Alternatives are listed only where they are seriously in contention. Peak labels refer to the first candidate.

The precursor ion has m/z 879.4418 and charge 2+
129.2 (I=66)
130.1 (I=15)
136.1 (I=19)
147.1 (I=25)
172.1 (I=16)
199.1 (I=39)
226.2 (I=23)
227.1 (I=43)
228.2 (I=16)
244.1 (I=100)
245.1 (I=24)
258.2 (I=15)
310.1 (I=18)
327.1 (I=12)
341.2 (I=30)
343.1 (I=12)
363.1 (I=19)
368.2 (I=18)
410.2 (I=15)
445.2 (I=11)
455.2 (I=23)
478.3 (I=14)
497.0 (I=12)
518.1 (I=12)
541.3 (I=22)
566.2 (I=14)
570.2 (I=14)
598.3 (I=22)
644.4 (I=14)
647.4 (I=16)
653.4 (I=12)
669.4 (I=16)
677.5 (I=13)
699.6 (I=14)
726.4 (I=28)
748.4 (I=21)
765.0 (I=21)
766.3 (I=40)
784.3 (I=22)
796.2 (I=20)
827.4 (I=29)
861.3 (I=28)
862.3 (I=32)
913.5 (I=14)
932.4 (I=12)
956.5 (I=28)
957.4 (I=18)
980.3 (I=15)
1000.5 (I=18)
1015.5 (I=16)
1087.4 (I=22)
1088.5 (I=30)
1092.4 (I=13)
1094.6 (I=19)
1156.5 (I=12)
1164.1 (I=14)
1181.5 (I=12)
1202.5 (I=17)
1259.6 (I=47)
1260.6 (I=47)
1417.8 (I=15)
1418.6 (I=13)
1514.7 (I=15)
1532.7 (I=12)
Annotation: 147.1 [y1+] | 244.1 [y2+] | 343.1 [y3+] | 541.3 [y5+] | 598.3 [y6+] | 669.4 [y7+] | 726.4 [y8+] | 827.4 [y9+] | 956.5 [y10+] | 1087.4 [y11+] | 1202.5 [y12+] | 1259.6 [y13+] | 1417.8 [y15+] | 766.3 [y16++] | 227.1 [b2+] | 341.2 [b3+] | 1514.7 [b16+] | 129.2 [y1-H2O+] | 226.2 [y2-H2O+] | 784.3 [b8-H2O+] | 1015.5 [b10-NH3+] | 199.1 [a2+] | 957.4 [y10+ iso1] | 1418.6 [y15+ iso1]
Best hit: LLNGTGDMETGAGPTVPK
Certainty: almost certain, 99%
Close rivals: nothing close
Molecular formula: C74H124N20O27S
Error: +1.4 ppm
Matched intensity: 50%
Cleavages seen: 14 of 17
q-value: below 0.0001
Measured neutral mass: 1756.869 Da
Residues the ladder does not order: G4-T5, P14-T15

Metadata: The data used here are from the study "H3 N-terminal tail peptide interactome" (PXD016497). The biological source of the sample is Xenopus laevis. Experimental condition: material: egg extract; extract: biotinylated H3.3 N-terminal tail peptide pull-down, streptavidin beads. Enzymatic digestion was performed using trypsin. Acquisition: HCD on Orbitrap Fusion. Low-resolution MS/MS; allow 0.5 m/z on fragment masses.